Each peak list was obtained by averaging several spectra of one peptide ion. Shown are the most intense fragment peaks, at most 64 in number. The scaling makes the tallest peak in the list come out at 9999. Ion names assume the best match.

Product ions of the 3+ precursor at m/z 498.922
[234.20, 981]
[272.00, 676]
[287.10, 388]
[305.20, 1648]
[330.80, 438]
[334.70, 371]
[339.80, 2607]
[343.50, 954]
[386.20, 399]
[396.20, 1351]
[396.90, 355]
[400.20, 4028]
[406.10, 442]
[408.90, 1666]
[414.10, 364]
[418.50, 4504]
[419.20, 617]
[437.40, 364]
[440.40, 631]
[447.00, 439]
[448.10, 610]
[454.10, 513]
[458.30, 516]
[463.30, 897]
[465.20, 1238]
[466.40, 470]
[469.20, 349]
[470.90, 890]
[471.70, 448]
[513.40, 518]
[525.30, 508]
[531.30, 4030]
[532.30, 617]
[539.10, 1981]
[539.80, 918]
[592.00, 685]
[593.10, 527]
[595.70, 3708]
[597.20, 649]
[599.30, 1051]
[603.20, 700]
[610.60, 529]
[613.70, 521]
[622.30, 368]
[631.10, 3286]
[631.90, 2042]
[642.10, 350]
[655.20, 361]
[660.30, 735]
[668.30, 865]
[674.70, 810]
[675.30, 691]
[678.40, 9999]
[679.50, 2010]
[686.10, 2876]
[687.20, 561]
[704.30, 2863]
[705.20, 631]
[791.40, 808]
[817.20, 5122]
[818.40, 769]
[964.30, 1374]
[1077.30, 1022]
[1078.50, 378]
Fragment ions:
234.20  y2+
287.10  y3-H2O+
305.20  y3+
339.80  y6++
396.20  y7++
400.20  b7-H2O++ or y4-H2O+
418.50  y4+
447.00  y8++
513.40  y5-H2O+
531.30  y5+
532.30  y5+ 13C
539.10  b9++
595.70  b10++
603.20  b5+
610.60  y11++
631.10  b11++
668.30  y12++
674.70  b12++
678.40  y6+
679.50  y6+ 13C
704.30  b6+
705.20  b6+ 13C
791.40  y7+
817.20  b7+
964.30  b8+
1077.30  b9+
1078.50  b9+ 13C
Best candidate: C(cam)DPETTLFLIASK (firm, 99%)
Mods: carbamidomethylation on C1 | Chemical formula: C66H107N15O22S | Monoisotopic mass: 1493.7436 Da | Intensity explained: 68% | Protein match: Glucose-6-phosphate isomerase (pgi1, P78917) | Position in protein: 204-216 | Organism: Schizosaccharomyces pombe | Residues whose order the peaks leave open: P3-T5

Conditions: Species: Schizosaccharomyces pombe. How were the ions fragmented? By CID. Fragment masses are of low resolution, good to about 0.5 m/z.